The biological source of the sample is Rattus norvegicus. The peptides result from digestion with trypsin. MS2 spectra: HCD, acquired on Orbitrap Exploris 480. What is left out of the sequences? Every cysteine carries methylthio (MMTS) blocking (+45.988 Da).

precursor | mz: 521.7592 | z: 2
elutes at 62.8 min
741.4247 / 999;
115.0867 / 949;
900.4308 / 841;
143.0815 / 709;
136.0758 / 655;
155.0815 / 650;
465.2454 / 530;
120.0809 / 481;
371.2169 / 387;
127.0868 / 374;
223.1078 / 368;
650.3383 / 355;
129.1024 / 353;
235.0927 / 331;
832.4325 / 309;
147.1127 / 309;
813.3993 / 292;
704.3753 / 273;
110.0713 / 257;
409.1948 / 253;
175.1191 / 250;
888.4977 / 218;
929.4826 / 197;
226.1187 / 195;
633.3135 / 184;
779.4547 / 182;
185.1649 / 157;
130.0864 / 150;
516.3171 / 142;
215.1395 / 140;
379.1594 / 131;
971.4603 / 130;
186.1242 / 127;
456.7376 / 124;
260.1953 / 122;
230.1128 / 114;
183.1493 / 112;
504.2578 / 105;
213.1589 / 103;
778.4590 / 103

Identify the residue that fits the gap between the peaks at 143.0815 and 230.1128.
gap=87.0313; residue=serine (S); residue mass=87.0320

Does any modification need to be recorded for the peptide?
No, none to report.

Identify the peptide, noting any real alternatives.
AASYQLCLK (secure, 99%)

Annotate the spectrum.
{"115.0867": "a2+", "900.4308": "y7+", "143.0815": "b2+", "136.0758": "imm Y", "650.3383": "y5+", "129.1024": "y1-H2O+", "147.1127": "y1+", "813.3993": "y6+", "409.1948": "y3+", "633.3135": "y5-NH3+", "130.0864": "y1-NH3+", "379.1594": "int(SYQ)", "971.4603": "y8+", "260.1953": "y2+", "230.1128": "b3+"}

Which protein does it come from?
PDZ and LIM domain protein 3 (Pdlim3, Q66HS7), residues 71 to 79.